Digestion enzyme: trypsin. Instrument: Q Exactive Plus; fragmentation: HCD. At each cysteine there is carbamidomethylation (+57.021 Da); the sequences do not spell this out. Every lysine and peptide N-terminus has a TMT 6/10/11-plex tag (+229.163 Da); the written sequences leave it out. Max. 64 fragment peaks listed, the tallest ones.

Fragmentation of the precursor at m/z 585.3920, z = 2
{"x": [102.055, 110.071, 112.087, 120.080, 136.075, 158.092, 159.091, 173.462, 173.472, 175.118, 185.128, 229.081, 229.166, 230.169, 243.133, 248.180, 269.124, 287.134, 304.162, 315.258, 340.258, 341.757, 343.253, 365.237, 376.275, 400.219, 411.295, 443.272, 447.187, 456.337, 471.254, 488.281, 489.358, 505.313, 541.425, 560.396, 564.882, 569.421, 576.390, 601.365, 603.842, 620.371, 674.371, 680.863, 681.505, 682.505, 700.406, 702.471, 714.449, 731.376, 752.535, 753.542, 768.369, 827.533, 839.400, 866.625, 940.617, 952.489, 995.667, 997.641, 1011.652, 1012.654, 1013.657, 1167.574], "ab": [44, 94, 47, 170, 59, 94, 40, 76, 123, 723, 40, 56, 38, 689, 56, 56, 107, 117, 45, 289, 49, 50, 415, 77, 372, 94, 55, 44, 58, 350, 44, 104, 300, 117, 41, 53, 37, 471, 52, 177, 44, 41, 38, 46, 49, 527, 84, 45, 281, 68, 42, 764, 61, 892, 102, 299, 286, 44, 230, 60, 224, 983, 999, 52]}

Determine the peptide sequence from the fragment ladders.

Converting the precursor at m/z 585.3920 (2+) to neutral mass gives 1168.769 Da.

y series, reading in from the C-terminus, initial value water plus a proton (19.018):
y1 175.118: +156.100 = R
y2 304.162: +129.044 = E
y4 488.281: +184.119 = possibly A + L/I
y5 601.365: +113.084 = L/I
y6 714.449: +113.084 = L/I
y7 827.533: +113.084 = L/I
Delta (MH+ - last y): 342.24 = L/I with the terminal +229.16

The b ions, taken from the N-terminus, build up from a proton (1.007):
b1 343.253: +342.246 = L/I with the terminal +229.16
b2 456.337: +113.084 = L/I
b3 569.421: +113.084 = L/I
b4 682.505: +113.084 = L/I
b5 753.542: +71.037 = A
b6 866.625: +113.083 = L/I
b7 995.667: +129.042 = E
From the last b ion up to MH+ less water: 156.10 = R

Spectrum assigned to ILILALER (calc. 1168.775 Da). The ladders do not distinguish L from I.

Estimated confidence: 0.99
Matched peaks: 102.055 (E immonium); 112.087 (R-NH3 immonium); 158.092 (y1-NH3); 175.118 (y1); 185.128 (LA internal); 230.169 (whole tag); 243.133 (LE internal); 287.134 (y2-NH3); 304.162 (y2); 315.258 (a1); 340.258 (LIL internal); 343.253 (b1); 400.219 (y3-NH3); 411.295 (LILA internal); 456.337 (b2); 471.254 (y4-NH3); 488.281 (y4); 541.425 (a3); 569.421 (b3); 576.390 (prec-H2O 2+); 601.365 (y5); 682.505 (b4); 714.449 (y6); 753.542 (b5); 827.533 (y7); 866.625 (b6); 995.667 (b7)